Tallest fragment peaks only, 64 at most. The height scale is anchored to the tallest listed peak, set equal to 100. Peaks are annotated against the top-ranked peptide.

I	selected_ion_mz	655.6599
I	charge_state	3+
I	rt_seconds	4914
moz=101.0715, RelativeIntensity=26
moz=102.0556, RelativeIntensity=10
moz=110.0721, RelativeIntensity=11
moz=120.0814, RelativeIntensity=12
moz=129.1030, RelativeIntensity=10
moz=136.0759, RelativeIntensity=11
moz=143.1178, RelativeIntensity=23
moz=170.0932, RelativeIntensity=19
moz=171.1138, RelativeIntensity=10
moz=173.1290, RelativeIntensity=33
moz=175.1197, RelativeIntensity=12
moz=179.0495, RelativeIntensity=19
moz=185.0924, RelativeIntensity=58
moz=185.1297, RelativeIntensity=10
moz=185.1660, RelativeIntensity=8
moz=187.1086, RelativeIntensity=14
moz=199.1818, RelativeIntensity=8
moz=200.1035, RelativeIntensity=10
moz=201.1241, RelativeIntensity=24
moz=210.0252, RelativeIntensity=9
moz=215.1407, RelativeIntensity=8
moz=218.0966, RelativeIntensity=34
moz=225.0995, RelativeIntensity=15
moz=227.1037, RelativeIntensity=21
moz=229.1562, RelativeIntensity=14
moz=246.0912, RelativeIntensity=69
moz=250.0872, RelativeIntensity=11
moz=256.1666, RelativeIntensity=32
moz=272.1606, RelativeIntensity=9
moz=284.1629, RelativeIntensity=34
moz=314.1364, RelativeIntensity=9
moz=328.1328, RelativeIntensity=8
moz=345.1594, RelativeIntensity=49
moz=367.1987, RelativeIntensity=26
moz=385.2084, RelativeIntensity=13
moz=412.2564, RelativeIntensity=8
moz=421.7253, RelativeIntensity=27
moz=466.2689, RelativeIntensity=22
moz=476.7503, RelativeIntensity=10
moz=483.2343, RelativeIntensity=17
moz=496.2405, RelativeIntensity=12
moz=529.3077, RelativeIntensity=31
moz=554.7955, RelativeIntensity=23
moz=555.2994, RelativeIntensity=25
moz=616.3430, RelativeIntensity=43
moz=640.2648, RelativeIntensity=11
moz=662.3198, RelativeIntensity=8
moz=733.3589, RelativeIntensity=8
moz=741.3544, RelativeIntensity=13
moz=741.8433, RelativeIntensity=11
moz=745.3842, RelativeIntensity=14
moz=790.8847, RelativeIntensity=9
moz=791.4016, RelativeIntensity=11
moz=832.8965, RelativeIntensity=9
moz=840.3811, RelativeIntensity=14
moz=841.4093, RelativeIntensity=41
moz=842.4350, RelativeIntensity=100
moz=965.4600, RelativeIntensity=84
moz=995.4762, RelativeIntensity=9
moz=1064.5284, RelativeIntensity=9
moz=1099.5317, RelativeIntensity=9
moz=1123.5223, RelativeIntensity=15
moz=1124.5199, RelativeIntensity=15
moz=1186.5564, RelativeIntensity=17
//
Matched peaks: y8 at 842.4350, b2 at 185.0924, y6 at 616.3430, y16(2+) at 841.4093, b3 at 284.1629, VT-28 internal at 173.1290, a3 at 256.1666, y5 at 529.3077, y8(2+) at 421.7253, imm(Q) at 101.0715, b4-18 at 367.1987, VT internal at 201.1241, AV-28 internal at 143.1178, b5-18 at 466.2689, PE internal at 227.1037, y11 at 1186.5564, b11 M+1 at 1124.5199, SH internal at 225.0995, b11 at 1123.5223, y7 at 745.3842, b4 at 385.2084, y14(2+) at 741.3544, y1 at 175.1197, imm(H) at 110.0721, AV internal at 171.1138, imm(E) at 102.0556, y9-18(2+) at 476.7503, PES internal at 314.1364, y15(2+) at 790.8847, AVT internal at 272.1606, b10 at 995.4762, y16-17(2+) at 832.8965, y10 at 1099.5317, y12(2+) at 662.3198
Sequence: [Acetyl]-AAVTVASHSEQPESPGLSR (high, 99%)
Formula: C82H133N25O31
Theoretical neutral mass: 1963.9599 Da
Bond coverage: 13 of 18
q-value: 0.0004
Order not fixed by the main ion series: A1-A2, A6-S7, P15-S18

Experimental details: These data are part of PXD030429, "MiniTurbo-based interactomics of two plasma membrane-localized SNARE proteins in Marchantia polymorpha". Species sampled: Marchantia polymorpha. For digestion, trypsin was used. MS/MS on Q Exactive, fragmentation by HCD.